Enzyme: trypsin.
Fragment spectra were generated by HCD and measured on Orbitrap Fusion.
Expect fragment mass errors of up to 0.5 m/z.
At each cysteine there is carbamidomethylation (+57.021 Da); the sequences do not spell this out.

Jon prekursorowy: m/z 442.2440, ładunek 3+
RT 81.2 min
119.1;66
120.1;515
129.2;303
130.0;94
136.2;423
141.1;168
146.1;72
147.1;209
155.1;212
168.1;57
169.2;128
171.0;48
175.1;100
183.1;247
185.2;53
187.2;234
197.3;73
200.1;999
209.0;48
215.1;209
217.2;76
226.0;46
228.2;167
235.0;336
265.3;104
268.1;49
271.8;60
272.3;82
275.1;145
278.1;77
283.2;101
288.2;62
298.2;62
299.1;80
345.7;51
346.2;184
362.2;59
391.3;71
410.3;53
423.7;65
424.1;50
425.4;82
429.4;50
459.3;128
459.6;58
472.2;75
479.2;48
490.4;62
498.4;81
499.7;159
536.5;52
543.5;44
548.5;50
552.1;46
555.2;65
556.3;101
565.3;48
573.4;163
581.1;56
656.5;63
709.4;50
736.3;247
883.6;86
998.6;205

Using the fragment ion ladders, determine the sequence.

The neutral mass of the precursor (m/z 442.2440, 3+) is 1323.710 Da.

y ladder from the C-terminus, baseline water + proton = 19.018:
y1 147.1: +128.1 = K/Q
y2 275.1: +128.0 = K/Q
y3 346.2: +71.1 = A
y4 459.3: +113.1 = L/I
y5 573.4: +114.1 = N
y6 736.3: +162.9 = Y
y7 883.6: +147.3 = F
y8 998.6: +115.0 = D
Subtract the last y ion from the whole peptide (MH+): 326.1 = possibly Y + Y

What the steps support is (326.1 Da)DFYNLA(K/Q)(K/Q); they leave the rest open. Leu and Ile weigh the same, so both are written L.

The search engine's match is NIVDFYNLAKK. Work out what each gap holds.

NIV weighs 326.195, for the gap of 326.1.
Its calculated mass is 1323.719 Da, and the precursor gives 1323.710.

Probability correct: 0.99
Assigned peaks: immonium F at 120.1 | y1-H2O at 129.2 | immonium Y at 136.2 | y1 at 147.1 | a2 at 200.1 | b2 at 228.2 | y2 at 275.1 | a3 at 299.1 | y3 at 346.2 | y4 at 459.3 | b8 2+ at 490.4 | y8 2+ at 499.7 | y5 at 573.4 | y6 at 736.3 | y7 at 883.6 | y8 at 998.6